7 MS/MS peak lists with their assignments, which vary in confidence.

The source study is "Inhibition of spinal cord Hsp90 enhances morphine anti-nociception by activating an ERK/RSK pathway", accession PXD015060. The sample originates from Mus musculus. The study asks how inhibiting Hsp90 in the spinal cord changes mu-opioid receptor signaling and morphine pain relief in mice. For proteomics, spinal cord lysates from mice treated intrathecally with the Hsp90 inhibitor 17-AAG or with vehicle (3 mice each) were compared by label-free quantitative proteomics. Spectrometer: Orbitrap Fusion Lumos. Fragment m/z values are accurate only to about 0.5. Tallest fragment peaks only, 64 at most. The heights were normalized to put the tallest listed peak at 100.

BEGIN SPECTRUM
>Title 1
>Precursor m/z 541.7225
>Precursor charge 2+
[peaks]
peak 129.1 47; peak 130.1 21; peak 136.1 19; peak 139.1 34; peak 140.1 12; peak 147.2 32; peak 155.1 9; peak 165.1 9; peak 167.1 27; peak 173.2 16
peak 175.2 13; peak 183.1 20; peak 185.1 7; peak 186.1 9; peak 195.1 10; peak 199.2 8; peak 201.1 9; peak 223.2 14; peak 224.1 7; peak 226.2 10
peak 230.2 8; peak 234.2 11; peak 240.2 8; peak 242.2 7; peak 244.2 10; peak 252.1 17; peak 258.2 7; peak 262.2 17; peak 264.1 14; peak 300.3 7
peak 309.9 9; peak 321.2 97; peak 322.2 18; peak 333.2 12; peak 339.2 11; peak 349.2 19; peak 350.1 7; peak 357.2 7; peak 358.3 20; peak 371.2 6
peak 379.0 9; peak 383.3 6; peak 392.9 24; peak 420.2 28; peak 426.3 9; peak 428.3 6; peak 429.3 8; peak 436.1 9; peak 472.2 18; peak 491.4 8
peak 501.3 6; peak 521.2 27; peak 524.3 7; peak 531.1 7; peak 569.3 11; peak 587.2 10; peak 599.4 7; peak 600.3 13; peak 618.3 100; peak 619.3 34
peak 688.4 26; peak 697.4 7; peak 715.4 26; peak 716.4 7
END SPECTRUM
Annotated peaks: 147.2 y1 +K, 262.2 y2 +D, 333.2 y3 +A, 420.2 y4 +S, 521.2 y5 +T, 618.3 y6 +P, 309.9 y6++, 715.4 y7 +P, 358.3 y7++, 201.1 b2 +EA, 129.1 y1-H2O, 600.3 y6-H2O, 697.4 y7-H2O, 428.3 y9-H3PO4++, 183.1 b2-H2O, 173.2 a2, 619.3 y6 iso1, 716.4 y7 iso1
Ranked matches:
  EAS(+79.97)PPTSADK - 0.99
Modifications: phosphorylation on S3; Molecular formula: C41H68N11O21P; Theoretical neutral mass: 1081.4329 Da; Bond coverage: 8 of 9; Protein: Microtubule-associated protein 2 (Map2, P20357); Precursor neutral mass: 1081.430 Da; Residues whose order the peaks leave open: E1-A2

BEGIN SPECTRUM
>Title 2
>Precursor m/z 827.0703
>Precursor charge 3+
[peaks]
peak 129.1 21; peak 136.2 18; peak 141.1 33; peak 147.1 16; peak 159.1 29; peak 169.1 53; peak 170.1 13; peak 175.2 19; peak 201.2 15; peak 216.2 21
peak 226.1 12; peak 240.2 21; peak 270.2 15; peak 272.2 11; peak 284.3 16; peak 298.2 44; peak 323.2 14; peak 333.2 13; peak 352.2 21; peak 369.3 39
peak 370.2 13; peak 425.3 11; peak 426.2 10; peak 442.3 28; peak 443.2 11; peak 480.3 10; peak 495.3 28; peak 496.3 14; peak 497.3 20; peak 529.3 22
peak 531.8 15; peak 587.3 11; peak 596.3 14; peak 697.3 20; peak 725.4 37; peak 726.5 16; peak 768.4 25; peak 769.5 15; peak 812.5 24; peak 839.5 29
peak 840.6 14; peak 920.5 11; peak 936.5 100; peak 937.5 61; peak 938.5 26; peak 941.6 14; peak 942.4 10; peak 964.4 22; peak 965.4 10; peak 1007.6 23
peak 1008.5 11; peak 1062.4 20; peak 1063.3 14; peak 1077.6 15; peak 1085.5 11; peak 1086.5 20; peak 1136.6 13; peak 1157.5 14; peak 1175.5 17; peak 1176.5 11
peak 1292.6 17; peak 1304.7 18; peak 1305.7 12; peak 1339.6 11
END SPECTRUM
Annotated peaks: 175.2 y1 +R, 272.2 y2 +P, 369.3 y3 +P, 497.3 y4 +Q, 596.3 y5 +V, 697.3 y6 +T, 768.4 y7 +A, 839.5 y8 +A, 936.5 y9 +P, 1007.6 y10 +A, 1136.6 y11 +E, 1304.7 y13 +PA, 169.1 b2 +AP, 1062.4 b9, 531.8 b9++, 1175.5 b10 +L, 352.2 y3-NH3, 480.3 y4-NH3, 495.3 b5-H3PO4, 425.3 b8-H3PO4++, 964.4 b9-H3PO4, 1077.6 b10-H3PO4, 1157.5 b10-H2O, 141.1 a2, 370.2 y3 iso1, 769.5 y7 iso1, 840.6 y8 iso1, 937.5 y9 iso1, 965.4 b9-H3PO4 iso1, 1008.5 y10 iso1, 1063.3 b9 iso1, 1176.5 b10 iso1, 1305.7 y13 iso1
Ranked matches:
  APRTS(+79.97)PEQDLPAEAPAATVQPPR - 0.98
Modifications: phosphorylation on S5; Molecular formula: C103H168N31O38P; Theoretical neutral mass: 2478.1904 Da; Bond coverage: 14 of 22; Protein: Sodium- and chloride-dependent glycine transporter 2 (Slc6a5, Q761V0); Precursor neutral mass: 2478.189 Da; Residues whose order the peaks leave open: A1-P2, R3-D9, P11-A12

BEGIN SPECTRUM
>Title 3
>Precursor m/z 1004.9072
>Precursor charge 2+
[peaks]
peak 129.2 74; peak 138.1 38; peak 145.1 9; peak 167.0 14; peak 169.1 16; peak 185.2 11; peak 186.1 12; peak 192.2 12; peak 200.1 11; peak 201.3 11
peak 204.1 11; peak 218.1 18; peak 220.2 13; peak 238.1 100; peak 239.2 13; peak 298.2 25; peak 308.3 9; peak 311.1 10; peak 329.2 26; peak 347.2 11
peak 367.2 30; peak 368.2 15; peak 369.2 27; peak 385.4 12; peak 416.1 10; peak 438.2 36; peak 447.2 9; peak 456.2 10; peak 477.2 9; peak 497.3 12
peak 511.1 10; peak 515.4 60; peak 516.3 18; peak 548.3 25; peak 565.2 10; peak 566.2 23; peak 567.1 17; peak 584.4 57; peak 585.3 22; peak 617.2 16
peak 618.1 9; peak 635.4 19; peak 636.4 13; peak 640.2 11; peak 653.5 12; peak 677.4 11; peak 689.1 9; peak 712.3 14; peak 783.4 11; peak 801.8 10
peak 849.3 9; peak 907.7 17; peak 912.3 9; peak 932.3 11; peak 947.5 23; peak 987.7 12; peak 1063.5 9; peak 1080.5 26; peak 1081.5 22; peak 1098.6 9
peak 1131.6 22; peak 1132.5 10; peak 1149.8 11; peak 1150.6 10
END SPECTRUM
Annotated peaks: 218.1 y2 +AK, 347.2 y3 +E, 515.4 y5 +PA, 129.2 y1-H2O, 200.1 y2-H2O, 329.2 y3-H2O, 584.4 y6-H3PO4, 712.3 y7-H3PO4, 1063.5 y10-H2O, 167.0 b2-H3PO4, 238.1 b3-H3PO4, 367.2 b4-H3PO4, 447.2 b4-H2O, 438.2 b5-H3PO4, 566.2 b6-H3PO4, 516.3 y5 iso1, 585.3 y6-H3PO4 iso1
Ranked matches:
  S(+79.97)PAEAKS(+79.97)PAEAKS(+79.97)PAEAK - 0.99
Modifications: phosphorylation on S1, phosphorylation on S7 and phosphorylation on S13; Molecular formula: C75H128N21O37P3; Theoretical neutral mass: 2007.7993 Da; Bond coverage: 3 of 17; Protein: Neurofilament heavy polypeptide (Nefh, P19246); Precursor neutral mass: 2007.800 Da; Residues whose order the peaks leave open: S1-S13, P14-A15, A17-K18

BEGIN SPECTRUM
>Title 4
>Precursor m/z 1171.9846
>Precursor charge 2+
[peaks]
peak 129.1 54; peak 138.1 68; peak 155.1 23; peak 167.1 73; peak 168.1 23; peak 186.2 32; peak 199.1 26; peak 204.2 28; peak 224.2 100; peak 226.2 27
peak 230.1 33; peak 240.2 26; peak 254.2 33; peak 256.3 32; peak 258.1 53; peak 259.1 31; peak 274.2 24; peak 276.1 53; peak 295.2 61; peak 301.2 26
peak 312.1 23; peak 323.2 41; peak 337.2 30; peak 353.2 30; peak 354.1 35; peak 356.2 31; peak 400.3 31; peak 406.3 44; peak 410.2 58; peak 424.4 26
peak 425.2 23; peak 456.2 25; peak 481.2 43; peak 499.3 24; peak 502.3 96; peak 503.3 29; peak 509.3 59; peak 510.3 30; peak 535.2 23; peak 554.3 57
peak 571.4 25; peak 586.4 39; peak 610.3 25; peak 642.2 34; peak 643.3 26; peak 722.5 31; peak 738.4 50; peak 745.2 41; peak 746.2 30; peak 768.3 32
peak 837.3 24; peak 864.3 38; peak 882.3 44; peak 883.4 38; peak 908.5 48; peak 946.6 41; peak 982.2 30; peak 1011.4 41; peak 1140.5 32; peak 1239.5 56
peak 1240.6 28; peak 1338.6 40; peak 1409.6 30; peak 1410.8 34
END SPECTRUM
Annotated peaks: 276.1 y2 +EK, 502.3 y4 +PE, 354.1 b3 +SVS(+79.97), 129.1 y1-H2O, 571.4 y5-H3PO4, 642.2 y6-H3PO4, 745.2 y7-H3PO4, 882.3 y8-H3PO4, 1011.4 y9-H3PO4, 1140.5 y10-H3PO4, 1239.5 y11-H3PO4, 1338.6 y12-H3PO4, 1409.6 y13-H3PO4, 256.3 b3-H3PO4, 353.2 b4-H3PO4, 410.2 b5-H3PO4, 509.3 b6-H3PO4, 610.3 b7-H3PO4, 738.4 b8-H3PO4, 908.5 b10-H3PO4, 503.3 y4 iso1, 1240.6 y11-H3PO4 iso1
Ranked matches:
  SVS(+79.97)PGVTQAVVEEHCAS(+79.97)PEEK - 0.50
  S(+79.97)VSPGVTQAVVEEHCAS(+79.97)PEEK - 0.40
  SVSPGVT(+79.97)QAVVEEHCAS(+79.97)PEEK - 0.05
Too few site-determining ions to place the modification firmly.
Protein: Microtubule-associated protein 1B (Map1b, P14873); Precursor neutral mass: 2341.955 Da

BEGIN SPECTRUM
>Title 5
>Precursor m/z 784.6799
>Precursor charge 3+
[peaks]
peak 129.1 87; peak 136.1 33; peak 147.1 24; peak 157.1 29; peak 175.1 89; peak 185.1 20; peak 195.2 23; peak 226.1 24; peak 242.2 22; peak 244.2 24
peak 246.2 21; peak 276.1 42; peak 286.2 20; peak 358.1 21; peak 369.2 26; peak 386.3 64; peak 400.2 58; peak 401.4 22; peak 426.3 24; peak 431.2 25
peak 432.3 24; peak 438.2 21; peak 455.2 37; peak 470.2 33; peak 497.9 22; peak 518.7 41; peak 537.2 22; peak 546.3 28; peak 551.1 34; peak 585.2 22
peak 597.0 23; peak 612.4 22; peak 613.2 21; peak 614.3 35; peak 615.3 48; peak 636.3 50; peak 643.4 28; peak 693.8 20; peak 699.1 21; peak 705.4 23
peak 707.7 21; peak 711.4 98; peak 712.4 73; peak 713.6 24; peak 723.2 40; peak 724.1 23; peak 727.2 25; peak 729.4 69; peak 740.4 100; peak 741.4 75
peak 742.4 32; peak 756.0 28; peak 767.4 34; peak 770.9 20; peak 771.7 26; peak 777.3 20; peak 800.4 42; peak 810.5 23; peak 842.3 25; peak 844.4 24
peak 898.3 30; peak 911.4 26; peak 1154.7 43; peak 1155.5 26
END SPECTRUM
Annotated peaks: 175.1 y1 +R, 386.3 y3 +PN, 614.3 y5 +VE, 711.4 y6 +P, 810.5 y7 +V, 1154.7 y10 +SQE, 756.0 y19+++, 244.2 b2 +SR, 898.3 b8, 518.7 b9++ +H, 643.4 b11++ +YS, 707.7 b12++ +Q, 157.1 y1-H2O, 369.2 y3-NH3, 226.1 b2-H2O, 800.4 b8-H3PO4, 400.2 b4-H3PO4 or b10+++, 470.2 y8++ or a4, 136.1 immonium Y, 1155.5 y10 iso1
Ranked matches:
  SRSS(+79.97)PSTDHYSQEVPVEPNR - 0.55
  SRS(+79.97)SPSTDHYSQEVPVEPNR - 0.30
  SRSSPS(+79.97)TDHYSQEVPVEPNR - 0.05
Too few site-determining ions to place the modification firmly.
Protein: Protein Shroom2 (Shroom2, A2ALU4); Precursor neutral mass: 2351.018 Da

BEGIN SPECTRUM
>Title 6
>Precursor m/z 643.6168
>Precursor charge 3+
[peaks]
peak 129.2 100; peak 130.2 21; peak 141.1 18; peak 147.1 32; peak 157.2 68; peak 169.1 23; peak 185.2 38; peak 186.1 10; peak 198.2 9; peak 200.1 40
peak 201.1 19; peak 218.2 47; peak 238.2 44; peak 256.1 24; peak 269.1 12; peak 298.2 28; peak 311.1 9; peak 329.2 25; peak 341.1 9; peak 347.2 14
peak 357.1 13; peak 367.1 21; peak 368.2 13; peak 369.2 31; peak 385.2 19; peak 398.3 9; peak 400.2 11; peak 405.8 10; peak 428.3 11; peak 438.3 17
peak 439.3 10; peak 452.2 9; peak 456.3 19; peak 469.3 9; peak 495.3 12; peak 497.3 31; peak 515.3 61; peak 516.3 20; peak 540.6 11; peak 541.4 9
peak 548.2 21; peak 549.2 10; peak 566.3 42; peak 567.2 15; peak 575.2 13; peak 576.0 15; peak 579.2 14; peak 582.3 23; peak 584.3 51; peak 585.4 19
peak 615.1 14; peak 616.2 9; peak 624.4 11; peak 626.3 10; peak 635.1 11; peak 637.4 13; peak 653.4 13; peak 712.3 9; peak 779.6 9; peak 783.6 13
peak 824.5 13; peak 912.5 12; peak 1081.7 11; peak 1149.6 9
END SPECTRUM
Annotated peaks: 147.1 y1 +K, 405.8 y7++, 369.2 b4, 185.2 b4++, 129.2 y1-H2O, 157.2 y3-H3PO4++, 712.3 y7-H3PO4, 438.3 b5-H3PO4, 566.3 b6-H3PO4, 637.4 b7-H3PO4, 1149.6 b12-H3PO4, 575.2 b12-H3PO4++, 584.3 y6-H3PO4 or y12-H3PO4++, 624.4 b12++ or y12-H2O++, 567.2 b6-H3PO4 iso1
Ranked matches:
  AEAPS(+79.97)KAEAPSKAEAPS(+79.97)K - 0.90
  AEAPS(+79.97)KAEAPS(+79.97)KAEAPSK - 0.05
Too few site-determining ions to place the modification firmly.
Modifications: phosphorylation on S5 and phosphorylation on S17; Molecular formula: C75H127N21O34P2; Theoretical neutral mass: 1927.8330 Da; Bond coverage: 3 of 17; Precursor neutral mass: 1927.829 Da; Residues whose order the peaks leave open: A1-P4, S5-S11, K12-S17

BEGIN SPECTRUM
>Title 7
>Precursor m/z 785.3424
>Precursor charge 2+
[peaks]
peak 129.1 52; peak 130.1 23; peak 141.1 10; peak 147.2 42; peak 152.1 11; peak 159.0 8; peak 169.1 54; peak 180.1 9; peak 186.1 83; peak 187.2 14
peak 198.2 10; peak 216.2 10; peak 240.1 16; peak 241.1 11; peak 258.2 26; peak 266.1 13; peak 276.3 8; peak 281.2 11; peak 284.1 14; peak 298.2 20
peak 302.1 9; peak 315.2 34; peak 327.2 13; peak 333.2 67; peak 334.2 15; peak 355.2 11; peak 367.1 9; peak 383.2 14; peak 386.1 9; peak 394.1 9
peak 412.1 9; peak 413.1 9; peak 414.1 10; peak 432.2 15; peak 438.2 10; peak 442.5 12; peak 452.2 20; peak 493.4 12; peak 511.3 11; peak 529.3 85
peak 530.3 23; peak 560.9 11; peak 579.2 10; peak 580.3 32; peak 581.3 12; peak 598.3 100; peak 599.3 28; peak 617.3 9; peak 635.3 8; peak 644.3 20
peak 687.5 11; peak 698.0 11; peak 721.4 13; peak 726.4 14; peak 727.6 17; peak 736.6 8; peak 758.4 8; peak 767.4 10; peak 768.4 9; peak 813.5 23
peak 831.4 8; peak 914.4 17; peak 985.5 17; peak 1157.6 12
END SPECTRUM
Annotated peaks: 147.2 y1 +K, 276.3 y2 +E, 333.2 y3 +G, 432.2 y4 +V, 529.3 y5 +P, 186.1 b2 +GQ, 315.2 b3 +E, 129.1 y1-H2O, 258.2 y2-H2O, 511.3 y5-H2O, 598.3 y6-H3PO4, 726.4 y7-H3PO4, 813.5 y8-H3PO4, 985.5 y10-H3PO4, 1157.6 y12-H3PO4, 169.1 b2-NH3, 298.2 b3-NH3, 355.2 b4-NH3, 736.6 precursor-H3PO4++, 530.3 y5 iso1, 599.3 y6-H3PO4 iso1
Ranked matches:
  GQEGDATSKS(+79.97)PVGEK - 0.99
Modifications: phosphorylation on S10; Molecular formula: C60H101N18O29P; Theoretical neutral mass: 1568.6719 Da; Bond coverage: 7 of 14; Protein: Periaxin (Prx, O55103); Precursor neutral mass: 1568.670 Da; Residues whose order the peaks leave open: G1-Q2, G4-S10